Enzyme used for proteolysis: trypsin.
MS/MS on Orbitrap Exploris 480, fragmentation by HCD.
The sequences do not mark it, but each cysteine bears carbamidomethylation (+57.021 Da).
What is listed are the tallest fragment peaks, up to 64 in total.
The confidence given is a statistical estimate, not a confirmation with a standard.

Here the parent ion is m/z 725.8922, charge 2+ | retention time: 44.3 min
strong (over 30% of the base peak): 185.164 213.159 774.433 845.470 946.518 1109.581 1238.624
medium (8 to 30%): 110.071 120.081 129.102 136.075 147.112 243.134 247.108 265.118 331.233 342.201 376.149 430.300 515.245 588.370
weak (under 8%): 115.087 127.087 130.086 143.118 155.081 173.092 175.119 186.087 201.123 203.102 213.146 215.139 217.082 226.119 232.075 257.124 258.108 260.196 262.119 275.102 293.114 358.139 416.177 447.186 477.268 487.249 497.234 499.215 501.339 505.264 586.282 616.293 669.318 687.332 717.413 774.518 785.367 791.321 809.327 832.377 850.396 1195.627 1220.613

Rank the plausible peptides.
  VIEYTAGESAVAIK	99%

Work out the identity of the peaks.
129.102 (y1-H2O) | 130.086 (y1-NH3) | 136.075 (imm. Y) | 147.112 (y1) | 155.081 (int(TA-H2O)) | 173.092 (int(TA)) | 185.164 (a2) | 213.159 (b2) | 215.139 (int(IE-CO)) | 217.082 (int(ES)) | 243.134 (int(IE)) | 247.108 (int(YT-H2O)) | 258.108 (int(AGE)) | 260.196 (y2) | 265.118 (int(YT)) | 275.102 (int(EY-H2O)) | 293.114 (int(EY)) | 331.233 (y3) | 342.201 (b3) | 430.300 (y4) | 477.268 (a4) | 487.249 (b4-H2O) | 501.339 (y5) | 505.264 (b4) | 588.370 (y6) | 717.413 (y7) | 774.433 (y8) | 845.470 (y9) | 946.518 (y10) | 1109.581 (y11) | 1220.613 (y12-H2O) | 1238.624 (y12)

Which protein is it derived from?
3-hydroxyacyl-[acyl-carrier-protein] dehydratase (DARMORV10_C03P04930.1, A0A816HYZ8, Brassica napus), residues 100 to 113 (other genes whose proteins hold it: 1).